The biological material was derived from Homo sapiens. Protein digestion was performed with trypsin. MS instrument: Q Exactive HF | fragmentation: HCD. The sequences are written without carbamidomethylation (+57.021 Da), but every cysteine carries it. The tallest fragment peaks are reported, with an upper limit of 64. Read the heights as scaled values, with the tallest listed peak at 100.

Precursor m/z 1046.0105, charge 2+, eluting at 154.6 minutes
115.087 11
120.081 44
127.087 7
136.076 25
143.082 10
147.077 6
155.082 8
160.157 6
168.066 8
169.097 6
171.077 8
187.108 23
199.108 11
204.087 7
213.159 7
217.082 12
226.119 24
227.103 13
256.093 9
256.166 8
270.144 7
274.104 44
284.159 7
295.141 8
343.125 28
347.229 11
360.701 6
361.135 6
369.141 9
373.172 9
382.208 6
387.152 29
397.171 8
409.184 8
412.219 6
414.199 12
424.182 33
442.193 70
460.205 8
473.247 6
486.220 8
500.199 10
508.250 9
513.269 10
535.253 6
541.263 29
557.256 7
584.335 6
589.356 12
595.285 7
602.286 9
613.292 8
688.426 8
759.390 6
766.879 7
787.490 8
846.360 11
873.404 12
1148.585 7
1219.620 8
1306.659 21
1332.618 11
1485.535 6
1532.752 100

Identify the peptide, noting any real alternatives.
VSEGSVPESADMDVVLESLK
Probability correct: 98%
Alternative assignments: n/a

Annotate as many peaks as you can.
347.229 = y3 | 589.356 = y5 | 688.426 = y6 | 787.490 = y7 | 1148.585 = y10 | 1219.620 = y11 | 1306.659 = y12 | 1532.752 = y14 | 766.879 = y14 2+ | 187.108 = b2 | 373.172 = b4 | 460.205 = b5 | 169.097 = b2-H2O | 442.193 = b5-H2O | 541.263 = b6-H2O | 256.093 = internal SEG-H2O | 274.104 = internal SEG | 284.159 = internal SVP | 361.135 = internal SEGS | 500.199 = internal PESAD

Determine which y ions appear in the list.
y3, y5, y6, y7, y10, y11, y12 and y14.

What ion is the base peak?
For m/z 1532.752, the assignment is y14: the last 14 residues (PESADMDVVLESLK), charge 1+.